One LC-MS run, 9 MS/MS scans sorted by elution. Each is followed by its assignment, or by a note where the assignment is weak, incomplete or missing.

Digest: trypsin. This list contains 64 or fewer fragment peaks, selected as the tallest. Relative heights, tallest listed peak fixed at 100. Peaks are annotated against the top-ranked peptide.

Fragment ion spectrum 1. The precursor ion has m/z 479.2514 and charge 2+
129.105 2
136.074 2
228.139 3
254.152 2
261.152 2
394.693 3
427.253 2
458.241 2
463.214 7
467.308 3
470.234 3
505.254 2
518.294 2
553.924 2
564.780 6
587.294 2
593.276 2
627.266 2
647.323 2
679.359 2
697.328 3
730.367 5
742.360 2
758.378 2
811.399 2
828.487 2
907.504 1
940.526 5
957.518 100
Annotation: none
Peptide: no peptide assigned
Precursor neutral mass: 956.488 Da

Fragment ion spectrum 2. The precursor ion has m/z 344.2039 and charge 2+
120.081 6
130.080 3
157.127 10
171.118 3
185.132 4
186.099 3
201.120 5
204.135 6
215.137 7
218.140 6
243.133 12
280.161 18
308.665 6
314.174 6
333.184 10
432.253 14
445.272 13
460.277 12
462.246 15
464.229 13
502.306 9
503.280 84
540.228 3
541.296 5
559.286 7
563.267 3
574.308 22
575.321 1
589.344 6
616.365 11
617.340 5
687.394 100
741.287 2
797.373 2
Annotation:
mz,ion
185.132,b2
204.135,y2
243.133,y5-H2O²⁺
333.184,y3
432.253,y4
503.280,y5
541.296,b6
616.365,y6
Peptide: ALAVEGK - probable
Mods: none
Mass error: -4.4 ppm
Precursor neutral mass: 686.393 Da

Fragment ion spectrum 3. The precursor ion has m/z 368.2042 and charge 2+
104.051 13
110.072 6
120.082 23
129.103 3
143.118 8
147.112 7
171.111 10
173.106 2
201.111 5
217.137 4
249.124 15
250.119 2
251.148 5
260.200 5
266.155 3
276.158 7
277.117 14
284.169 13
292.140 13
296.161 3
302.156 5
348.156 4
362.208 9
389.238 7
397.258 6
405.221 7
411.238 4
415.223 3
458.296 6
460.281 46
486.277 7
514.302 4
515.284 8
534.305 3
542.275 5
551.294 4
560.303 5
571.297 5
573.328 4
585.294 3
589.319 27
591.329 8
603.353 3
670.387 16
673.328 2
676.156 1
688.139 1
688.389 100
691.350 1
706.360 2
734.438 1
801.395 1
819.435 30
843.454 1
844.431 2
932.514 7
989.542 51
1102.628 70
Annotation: none
Peptide: no reliable match
Precursor neutral mass: 734.394 Da

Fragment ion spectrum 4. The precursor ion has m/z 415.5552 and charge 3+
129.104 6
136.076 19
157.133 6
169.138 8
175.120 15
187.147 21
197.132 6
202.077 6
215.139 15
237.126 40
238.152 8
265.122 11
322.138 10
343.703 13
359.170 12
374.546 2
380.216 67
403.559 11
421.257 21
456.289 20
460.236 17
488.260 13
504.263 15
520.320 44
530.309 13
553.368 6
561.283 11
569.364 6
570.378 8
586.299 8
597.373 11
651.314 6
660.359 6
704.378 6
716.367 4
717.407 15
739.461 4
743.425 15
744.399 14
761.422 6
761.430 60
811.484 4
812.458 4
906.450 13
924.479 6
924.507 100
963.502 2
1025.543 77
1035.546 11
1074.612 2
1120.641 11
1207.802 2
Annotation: none
Peptide: no reliable match
Precursor neutral mass: 1243.644 Da

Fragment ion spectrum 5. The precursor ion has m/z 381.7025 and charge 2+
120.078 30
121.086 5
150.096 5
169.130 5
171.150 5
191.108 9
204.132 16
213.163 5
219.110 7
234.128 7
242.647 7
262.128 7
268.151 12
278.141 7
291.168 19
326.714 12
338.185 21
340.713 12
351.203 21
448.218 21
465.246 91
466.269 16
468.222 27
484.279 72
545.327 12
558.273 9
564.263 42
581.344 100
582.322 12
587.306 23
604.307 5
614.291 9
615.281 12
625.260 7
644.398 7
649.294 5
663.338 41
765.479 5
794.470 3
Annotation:
mz,ion
204.132,y2
291.168,y3
448.218,y5-NH3
465.246,y5
649.294,y7
Peptide: LPSSSSGK - likely
Precursor neutral mass: 761.390 Da

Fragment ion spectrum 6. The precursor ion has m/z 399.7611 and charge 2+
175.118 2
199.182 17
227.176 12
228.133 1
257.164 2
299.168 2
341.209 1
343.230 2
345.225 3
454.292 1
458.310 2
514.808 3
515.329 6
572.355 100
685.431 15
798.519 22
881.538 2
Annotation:
mz,ion
175.118,y1
199.182,a2
227.176,b2
228.133,LGG internal
257.164,y2-NH3
299.168,GGLA internal
341.209,b4
343.230,y7²⁺
345.225,y3
454.292,b5
458.310,y4
515.329,y5
572.355,y6
685.431,y7
798.519,parent
Peptide: LLGGLAVR - probable
Mods: none
Mass error: -5.8 ppm
Precursor neutral mass: 797.508 Da

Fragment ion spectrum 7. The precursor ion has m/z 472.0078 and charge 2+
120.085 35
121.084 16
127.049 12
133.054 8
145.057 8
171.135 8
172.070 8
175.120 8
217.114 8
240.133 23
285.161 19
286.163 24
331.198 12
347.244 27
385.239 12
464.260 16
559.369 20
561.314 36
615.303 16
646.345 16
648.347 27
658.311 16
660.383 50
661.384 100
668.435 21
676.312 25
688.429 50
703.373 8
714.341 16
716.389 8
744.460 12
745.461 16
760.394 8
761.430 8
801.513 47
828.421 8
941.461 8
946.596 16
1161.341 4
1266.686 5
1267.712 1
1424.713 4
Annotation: none
Peptide: no reliable match
Precursor neutral mass: 942.001 Da

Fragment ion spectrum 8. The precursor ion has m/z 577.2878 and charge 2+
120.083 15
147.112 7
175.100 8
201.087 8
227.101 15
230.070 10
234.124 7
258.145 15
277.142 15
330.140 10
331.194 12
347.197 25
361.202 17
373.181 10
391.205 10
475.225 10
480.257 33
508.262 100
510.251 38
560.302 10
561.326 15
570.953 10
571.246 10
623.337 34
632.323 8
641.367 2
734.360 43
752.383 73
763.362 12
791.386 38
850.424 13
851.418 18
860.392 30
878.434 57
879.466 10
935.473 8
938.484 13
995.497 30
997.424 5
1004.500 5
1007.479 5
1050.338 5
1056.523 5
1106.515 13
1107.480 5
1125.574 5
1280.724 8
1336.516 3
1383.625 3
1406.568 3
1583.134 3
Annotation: none
Peptide: not identified
Precursor neutral mass: 1152.561 Da

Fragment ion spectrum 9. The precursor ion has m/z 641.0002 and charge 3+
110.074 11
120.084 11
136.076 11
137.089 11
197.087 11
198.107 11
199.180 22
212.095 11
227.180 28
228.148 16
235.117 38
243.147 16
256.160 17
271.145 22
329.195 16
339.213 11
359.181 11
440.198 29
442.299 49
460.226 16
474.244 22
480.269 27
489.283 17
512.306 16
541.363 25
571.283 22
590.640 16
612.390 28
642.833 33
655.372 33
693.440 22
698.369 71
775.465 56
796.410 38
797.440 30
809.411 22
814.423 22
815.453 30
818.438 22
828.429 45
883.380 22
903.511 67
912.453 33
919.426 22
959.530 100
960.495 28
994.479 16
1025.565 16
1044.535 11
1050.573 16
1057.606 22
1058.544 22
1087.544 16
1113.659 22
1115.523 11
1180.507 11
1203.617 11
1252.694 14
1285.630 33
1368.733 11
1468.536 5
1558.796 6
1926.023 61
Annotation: none
Peptide: no peptide assigned
Precursor neutral mass: 1919.979 Da